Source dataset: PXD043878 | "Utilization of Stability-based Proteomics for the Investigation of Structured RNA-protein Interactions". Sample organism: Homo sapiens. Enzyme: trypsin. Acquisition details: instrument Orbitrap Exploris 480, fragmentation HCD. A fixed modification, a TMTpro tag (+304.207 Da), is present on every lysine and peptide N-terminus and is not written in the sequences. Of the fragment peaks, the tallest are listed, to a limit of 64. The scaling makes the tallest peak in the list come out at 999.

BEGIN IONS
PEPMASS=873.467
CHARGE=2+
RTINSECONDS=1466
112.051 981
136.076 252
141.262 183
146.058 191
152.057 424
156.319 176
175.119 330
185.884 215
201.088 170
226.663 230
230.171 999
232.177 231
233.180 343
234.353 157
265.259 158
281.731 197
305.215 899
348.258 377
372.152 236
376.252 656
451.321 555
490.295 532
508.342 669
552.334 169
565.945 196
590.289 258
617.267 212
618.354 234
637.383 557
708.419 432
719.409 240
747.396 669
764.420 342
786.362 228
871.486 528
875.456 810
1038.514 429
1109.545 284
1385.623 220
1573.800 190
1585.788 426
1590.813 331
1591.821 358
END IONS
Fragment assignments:
- 136.076: Y immonium
- 201.088: internal AE
- 305.215: cleaved tag
- 348.258: a1
- 372.152: internal NQE
- 376.252: b1
- 451.321: y1
- 490.295: b2
- 508.342: y2
- 618.354: b3
- 637.383: y3
- 708.419: y4
- 747.396: b4
- 871.486: y5
- 875.456: b5
- 1038.514: b6
- 1109.545: b7
Rank 1: ANQEQYAEGK (near certain, 99%)
Mods: only the fixed ones | Molecular formula: C63[13C]14H122N16[15N]4O25 | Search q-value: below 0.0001 | From protein: Mortality factor 4-like protein 1 (MORF4L1, Q9UBU8) | Residues the ladder does not order: none